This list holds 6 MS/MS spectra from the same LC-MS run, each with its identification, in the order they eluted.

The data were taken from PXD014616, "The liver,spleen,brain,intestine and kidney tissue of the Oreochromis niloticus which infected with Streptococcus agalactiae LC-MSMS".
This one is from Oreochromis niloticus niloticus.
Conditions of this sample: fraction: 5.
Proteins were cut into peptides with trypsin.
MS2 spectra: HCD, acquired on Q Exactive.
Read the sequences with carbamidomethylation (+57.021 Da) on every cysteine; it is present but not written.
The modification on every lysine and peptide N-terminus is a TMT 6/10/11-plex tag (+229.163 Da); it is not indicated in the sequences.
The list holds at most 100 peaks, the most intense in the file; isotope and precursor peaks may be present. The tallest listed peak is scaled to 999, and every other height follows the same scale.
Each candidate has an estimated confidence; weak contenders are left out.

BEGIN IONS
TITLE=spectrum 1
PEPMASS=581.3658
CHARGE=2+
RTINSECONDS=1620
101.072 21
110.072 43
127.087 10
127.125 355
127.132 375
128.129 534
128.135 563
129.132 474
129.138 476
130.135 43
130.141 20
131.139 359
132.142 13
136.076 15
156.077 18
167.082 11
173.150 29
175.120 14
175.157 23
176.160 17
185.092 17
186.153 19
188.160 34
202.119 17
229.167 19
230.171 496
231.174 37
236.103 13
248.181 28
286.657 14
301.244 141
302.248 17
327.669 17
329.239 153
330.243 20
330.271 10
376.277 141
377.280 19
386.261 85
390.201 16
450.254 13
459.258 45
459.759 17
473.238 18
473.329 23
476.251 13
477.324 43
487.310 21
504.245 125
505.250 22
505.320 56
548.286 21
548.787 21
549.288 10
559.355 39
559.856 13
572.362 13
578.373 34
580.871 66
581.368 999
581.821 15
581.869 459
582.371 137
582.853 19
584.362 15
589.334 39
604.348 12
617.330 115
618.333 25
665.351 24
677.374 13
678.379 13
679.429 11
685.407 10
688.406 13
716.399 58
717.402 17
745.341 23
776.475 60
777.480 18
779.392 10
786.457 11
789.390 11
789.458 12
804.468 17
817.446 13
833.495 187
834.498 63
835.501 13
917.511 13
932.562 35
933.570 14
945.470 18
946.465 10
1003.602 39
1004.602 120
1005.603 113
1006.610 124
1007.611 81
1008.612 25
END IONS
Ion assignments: 376.277 y(1) +K | 477.324 y(2) +T | 578.373 y(3) +T | 776.475 y(5) +PT | 833.495 y(6) +G | 329.239 b(1) +V | 386.261 b(2) +G | 584.362 b(4) +PT | 685.407 b(5) +T | 786.457 b(6) +T | 301.244 a(1) | 572.362 precursor-H2O++ | 581.368 precursor++ | 230.171 whole tag | 127.125 tag reporter | 127.132 tag reporter | 128.129 tag reporter | 128.135 tag reporter | 129.132 tag reporter | 129.138 tag reporter | 130.135 tag reporter | 130.141 tag reporter | 131.139 tag reporter | 132.142 tag reporter M+1 | 231.174 whole tag M+1 | 302.248 a(1) M+1 | 330.243 b(1) M+1 | 377.280 y(1) M+1 | 581.869 precursor++ M+1 | 582.371 precursor++ M+2 | 777.480 y(5) M+1 | 834.498 y(6) M+1 | 835.501 y(6) M+2
Proposed sequence: VGPTTTK
Reliability: confident

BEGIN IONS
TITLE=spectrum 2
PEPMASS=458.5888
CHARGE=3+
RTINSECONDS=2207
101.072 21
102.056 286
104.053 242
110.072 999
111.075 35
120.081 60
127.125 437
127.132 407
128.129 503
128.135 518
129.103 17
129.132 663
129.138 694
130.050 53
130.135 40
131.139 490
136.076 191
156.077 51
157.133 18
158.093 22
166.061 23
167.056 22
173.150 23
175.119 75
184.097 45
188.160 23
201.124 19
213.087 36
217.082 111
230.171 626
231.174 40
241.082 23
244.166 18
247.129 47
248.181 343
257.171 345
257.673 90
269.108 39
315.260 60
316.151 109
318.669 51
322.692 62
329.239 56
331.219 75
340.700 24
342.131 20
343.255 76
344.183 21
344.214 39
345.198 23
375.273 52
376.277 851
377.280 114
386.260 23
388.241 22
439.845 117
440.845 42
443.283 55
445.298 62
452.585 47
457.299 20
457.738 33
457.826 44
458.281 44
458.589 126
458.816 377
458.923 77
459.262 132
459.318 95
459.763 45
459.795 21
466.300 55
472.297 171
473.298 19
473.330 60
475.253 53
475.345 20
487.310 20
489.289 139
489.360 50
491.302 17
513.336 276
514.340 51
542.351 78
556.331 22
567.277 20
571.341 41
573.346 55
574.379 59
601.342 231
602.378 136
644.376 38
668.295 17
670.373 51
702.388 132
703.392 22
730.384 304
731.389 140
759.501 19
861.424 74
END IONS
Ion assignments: 376.277 y(1) +K | 513.336 y(2) +H | 257.171 y(2)++ | 644.376 y(3) +M | 322.692 y(3)++ | 343.255 b(1) +L | 472.297 b(2) +E | 601.342 b(3) +E | 730.384 b(4) +E | 861.424 b(5) +M | 315.260 a(1) | 573.346 a(3) | 702.388 a(4) | 452.585 precursor-H2O+++ | 458.589 precursor+++ | 269.108 int MH | 102.056 imm. E | 104.053 imm. M | 110.072 imm. H | 230.171 whole tag | 127.125 tag reporter | 127.132 tag reporter | 128.129 tag reporter | 128.135 tag reporter | 129.132 tag reporter | 129.138 tag reporter | 130.135 tag reporter | 131.139 tag reporter | 111.075 imm. H M+1 | 231.174 whole tag M+1 | 257.673 y(2)++ M+1 | 377.280 y(1) M+1 | 458.923 precursor+++ M+1 | 473.298 b(2) M+1 | 514.340 y(2) M+1 | 703.392 a(4) M+1 | 731.389 b(4) M+1
Proposed sequence: LEEEMHK
Reliability: confident

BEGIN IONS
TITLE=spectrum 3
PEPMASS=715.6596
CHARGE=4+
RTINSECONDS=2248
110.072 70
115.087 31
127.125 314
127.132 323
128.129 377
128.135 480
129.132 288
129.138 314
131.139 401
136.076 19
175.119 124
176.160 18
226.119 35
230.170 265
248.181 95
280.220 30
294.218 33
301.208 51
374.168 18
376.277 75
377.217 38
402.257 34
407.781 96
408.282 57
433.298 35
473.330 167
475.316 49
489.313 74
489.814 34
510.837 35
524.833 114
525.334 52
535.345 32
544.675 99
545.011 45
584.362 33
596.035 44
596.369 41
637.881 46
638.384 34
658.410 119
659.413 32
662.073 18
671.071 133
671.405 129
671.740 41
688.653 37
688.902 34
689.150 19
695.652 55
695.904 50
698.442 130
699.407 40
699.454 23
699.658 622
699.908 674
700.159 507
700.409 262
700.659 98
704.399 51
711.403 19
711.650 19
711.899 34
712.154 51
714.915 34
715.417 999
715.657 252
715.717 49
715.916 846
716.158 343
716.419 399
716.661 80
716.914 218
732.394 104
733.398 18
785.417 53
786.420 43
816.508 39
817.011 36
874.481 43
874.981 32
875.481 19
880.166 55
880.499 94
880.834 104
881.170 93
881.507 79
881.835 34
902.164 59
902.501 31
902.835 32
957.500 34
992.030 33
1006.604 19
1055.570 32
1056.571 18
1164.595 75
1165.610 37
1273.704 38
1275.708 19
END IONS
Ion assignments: 175.119 y(1) +R | 377.217 y(3) +TT | 294.218 b(1)++ +K | 407.781 b(3)++ +VQ | 489.313 b(4)++ +Y | 524.833 b(5)++ +A | 637.881 b(7)++ +PE | 816.508 b(8)++ +K | 544.675 b(8)+++ | 596.035 b(10)+++ +PG | 671.071 b(12)+++ +PQ | 785.417 y(7)-CH4SO | 699.658 precursor-CH4SO++++ | 711.403 precursor-NH3++++ | 715.657 precursor++++ | 136.076 imm. Y | 230.170 whole tag | 127.125 tag reporter | 127.132 tag reporter | 128.129 tag reporter | 128.135 tag reporter | 129.132 tag reporter | 129.138 tag reporter | 131.139 tag reporter | 408.282 b(3)++ M+1 | 489.814 b(4)++ M+1 | 525.334 b(5)++ M+1 | 545.011 b(8)+++ M+1 | 596.369 b(10)+++ M+1 | 638.384 b(7)++ M+1 | 671.405 b(12)+++ M+1 | 671.740 b(12)+++ M+2 | 699.908 precursor-CH4SO++++ M+1 | 700.159 precursor-CH4SO++++ M+2 | 700.409 precursor-CH4SO++++ M+3 | 711.650 precursor-NH3++++ M+1 | 711.899 precursor-NH3++++ M+2 | 712.154 precursor-NH3++++ M+3 | 786.420 y(7)-CH4SO M+1 | 817.011 b(8)++ M+1
Proposed sequence: KVQYAPEKPGPQPM[Oxidation]VETTR
Reliability: confident

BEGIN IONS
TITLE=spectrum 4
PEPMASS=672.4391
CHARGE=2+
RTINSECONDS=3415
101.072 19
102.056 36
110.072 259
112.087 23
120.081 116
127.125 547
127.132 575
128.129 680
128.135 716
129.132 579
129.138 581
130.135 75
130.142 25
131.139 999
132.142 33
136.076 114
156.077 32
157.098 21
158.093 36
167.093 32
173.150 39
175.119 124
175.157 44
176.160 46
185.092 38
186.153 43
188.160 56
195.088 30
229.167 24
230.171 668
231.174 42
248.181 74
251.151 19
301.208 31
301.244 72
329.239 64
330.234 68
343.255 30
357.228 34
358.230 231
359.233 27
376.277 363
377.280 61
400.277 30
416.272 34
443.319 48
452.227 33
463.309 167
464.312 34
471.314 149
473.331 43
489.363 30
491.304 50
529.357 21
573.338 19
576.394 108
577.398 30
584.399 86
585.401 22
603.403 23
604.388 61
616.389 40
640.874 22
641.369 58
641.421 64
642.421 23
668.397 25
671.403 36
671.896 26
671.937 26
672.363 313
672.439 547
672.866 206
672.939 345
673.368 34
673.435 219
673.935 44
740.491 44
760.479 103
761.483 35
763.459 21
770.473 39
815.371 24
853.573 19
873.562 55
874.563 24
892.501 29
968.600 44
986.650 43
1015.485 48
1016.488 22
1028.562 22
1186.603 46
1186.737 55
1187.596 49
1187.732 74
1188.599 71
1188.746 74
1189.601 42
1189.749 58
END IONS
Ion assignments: 376.277 y(1) +K | 491.304 y(2) +D | 604.388 y(3) +I | 760.479 y(5) +GV | 873.562 y(6) +I | 986.650 y(7) +I | 358.230 b(1) +Q | 471.314 b(2) +I | 584.399 b(3) +I | 641.421 b(4) +G | 740.491 b(5) +V | 853.573 b(6) +I | 968.600 b(7) +D | 330.234 a(1) | 443.319 a(2) | 672.439 precursor++ | 101.072 imm. Q | 230.171 whole tag | 127.125 tag reporter | 127.132 tag reporter | 128.129 tag reporter | 128.135 tag reporter | 129.132 tag reporter | 129.138 tag reporter | 130.135 tag reporter | 130.142 tag reporter | 131.139 tag reporter | 132.142 tag reporter M+1 | 231.174 whole tag M+1 | 359.233 b(1) M+1 | 377.280 y(1) M+1 | 585.401 b(3) M+1 | 642.421 b(4) M+1 | 672.939 precursor++ M+1 | 673.435 precursor++ M+2 | 673.935 precursor++ M+3 | 761.483 y(5) M+1 | 874.563 y(6) M+1
Proposed sequence: QIIGVIDK
Reliability: confident

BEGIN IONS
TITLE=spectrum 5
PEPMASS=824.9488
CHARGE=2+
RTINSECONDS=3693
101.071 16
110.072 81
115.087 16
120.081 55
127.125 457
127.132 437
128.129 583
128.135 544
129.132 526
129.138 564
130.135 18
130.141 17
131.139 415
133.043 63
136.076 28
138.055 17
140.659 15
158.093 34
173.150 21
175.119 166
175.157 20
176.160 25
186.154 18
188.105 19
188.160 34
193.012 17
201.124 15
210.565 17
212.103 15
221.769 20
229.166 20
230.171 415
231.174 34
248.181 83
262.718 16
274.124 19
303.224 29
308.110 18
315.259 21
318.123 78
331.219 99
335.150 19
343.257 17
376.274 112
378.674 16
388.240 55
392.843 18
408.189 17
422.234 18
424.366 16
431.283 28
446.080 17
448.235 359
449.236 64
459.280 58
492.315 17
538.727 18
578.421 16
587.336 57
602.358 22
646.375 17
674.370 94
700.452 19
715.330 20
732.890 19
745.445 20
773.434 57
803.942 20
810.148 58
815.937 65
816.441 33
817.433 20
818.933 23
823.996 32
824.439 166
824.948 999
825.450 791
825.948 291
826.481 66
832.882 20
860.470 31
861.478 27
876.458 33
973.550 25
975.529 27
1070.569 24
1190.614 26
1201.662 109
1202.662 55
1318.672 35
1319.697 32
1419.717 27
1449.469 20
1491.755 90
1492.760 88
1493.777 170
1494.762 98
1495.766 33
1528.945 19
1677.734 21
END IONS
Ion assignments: 175.119 y(1) +R | 335.150 y(2) +C | 448.235 y(3) +L | 876.458 y(7) | 975.529 y(8) +V | 1190.614 y(10) +QS | 1318.672 y(12) +GA | 331.219 b(1) +T | 388.240 b(2) +G | 459.280 b(3) +A | 587.336 b(4) +Q | 674.370 b(5) +S | 773.434 b(6) +V | 860.470 b(7) +S | 973.550 b(8) +L | 1201.662 b(10) +LD | 158.093 y(1)-NH3 | 318.123 y(2)-NH3 | 303.224 a(1) | 431.283 a(3) | 646.375 a(5) | 745.445 a(6) | 815.937 precursor-H2O++ | 824.948 precursor++ | 201.124 int SL | 274.124 int LC | 101.071 imm. Q | 133.043 imm. C(cam) | 230.171 whole tag | 127.125 tag reporter | 127.132 tag reporter | 128.129 tag reporter | 128.135 tag reporter | 129.132 tag reporter | 129.138 tag reporter | 130.135 tag reporter | 130.141 tag reporter | 131.139 tag reporter | 231.174 whole tag M+1 | 449.236 y(3) M+1 | 816.441 precursor-H2O++ M+1 | 825.450 precursor++ M+1 | 825.948 precursor++ M+2 | 861.478 b(7) M+1 | 1202.662 b(10) M+1
Proposed sequence: TGAQSVSLLDLCR
Reliability: confident

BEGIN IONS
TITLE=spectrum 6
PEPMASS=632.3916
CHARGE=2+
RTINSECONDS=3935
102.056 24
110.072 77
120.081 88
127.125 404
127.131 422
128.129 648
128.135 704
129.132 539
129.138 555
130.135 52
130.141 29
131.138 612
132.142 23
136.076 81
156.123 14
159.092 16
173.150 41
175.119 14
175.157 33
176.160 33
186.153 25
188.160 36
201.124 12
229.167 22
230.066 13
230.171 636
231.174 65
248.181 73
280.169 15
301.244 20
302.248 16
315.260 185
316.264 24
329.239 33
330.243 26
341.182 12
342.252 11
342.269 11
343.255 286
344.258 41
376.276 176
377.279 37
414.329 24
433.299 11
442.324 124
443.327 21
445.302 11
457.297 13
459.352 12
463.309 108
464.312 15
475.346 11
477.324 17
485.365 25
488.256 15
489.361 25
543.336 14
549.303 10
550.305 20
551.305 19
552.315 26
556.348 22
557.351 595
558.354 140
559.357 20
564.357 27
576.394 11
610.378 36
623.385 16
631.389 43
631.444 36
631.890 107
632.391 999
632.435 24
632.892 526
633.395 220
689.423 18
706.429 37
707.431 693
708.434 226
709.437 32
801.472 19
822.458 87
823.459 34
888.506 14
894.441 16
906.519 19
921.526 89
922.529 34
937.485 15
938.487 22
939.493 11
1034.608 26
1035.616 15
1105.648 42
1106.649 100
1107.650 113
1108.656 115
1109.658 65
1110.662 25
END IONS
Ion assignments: 376.276 y(1) +K | 463.309 y(2) +S | 610.378 y(3) +F | 707.431 y(4) +P | 822.458 y(5) +D | 921.526 y(6) +V | 343.255 b(1) +I | 442.324 b(2) +V | 557.351 b(3) +D | 801.472 b(5) +PF | 888.506 b(6) +S | 445.302 y(2)-H2O | 689.423 y(4)-H2O | 315.260 a(1) | 414.329 a(2) | 623.385 precursor-H2O++ | 632.391 precursor++ | 120.081 imm. F | 230.171 whole tag | 127.125 tag reporter | 127.131 tag reporter | 128.129 tag reporter | 128.135 tag reporter | 129.132 tag reporter | 129.138 tag reporter | 130.135 tag reporter | 130.141 tag reporter | 131.138 tag reporter | 132.142 tag reporter M+1 | 231.174 whole tag M+1 | 316.264 a(1) M+1 | 344.258 b(1) M+1 | 377.279 y(1) M+1 | 443.327 b(2) M+1 | 464.312 y(2) M+1 | 558.354 b(3) M+1 | 559.357 b(3) M+2 | 632.892 precursor++ M+1 | 633.395 precursor++ M+2 | 708.434 y(4) M+1 | 709.437 y(4) M+2 | 823.459 y(5) M+1 | 922.529 y(6) M+1
Proposed sequence: IVDPFSK
Reliability: confident